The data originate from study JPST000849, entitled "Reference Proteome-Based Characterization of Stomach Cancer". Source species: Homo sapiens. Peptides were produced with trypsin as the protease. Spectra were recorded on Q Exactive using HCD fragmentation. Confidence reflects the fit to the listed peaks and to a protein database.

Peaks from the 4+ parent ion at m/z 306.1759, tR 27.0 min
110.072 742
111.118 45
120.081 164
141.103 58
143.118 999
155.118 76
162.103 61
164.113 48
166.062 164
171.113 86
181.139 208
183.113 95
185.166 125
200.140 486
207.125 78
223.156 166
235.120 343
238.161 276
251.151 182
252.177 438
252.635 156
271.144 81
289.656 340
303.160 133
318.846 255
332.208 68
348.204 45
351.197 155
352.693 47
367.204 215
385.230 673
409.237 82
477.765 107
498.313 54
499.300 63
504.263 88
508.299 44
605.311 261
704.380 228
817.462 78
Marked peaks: 181.139 y1; 252.177 y2; 367.204 y3; 504.263 y4; 252.635 y4²⁺; 605.311 y5; 303.160 y5²⁺; 704.380 y6; 352.693 y6²⁺; 817.462 y7; 409.237 y7²⁺; 477.765 y8²⁺; 318.846 y8³⁺; 351.197 y9³⁺; 171.113 b2; 164.113 y1-NH3; 143.118 a2; 207.125 internal-PH-CO; 223.156 internal-HL-CO; 235.120 internal-PH; 251.151 internal-HL; 348.204 internal-IPH; 110.072 immonium H
Assignment: GIPHLVTHDAR[Label:13C(6)]
Confidence: 0.99
Could also be: nothing close
Modifications: a heavy SILAC label on R11
Share of listed intensity explained: 64%
Neutral mass: 1220.674 Da
Order not shown by the fragments: G1-I2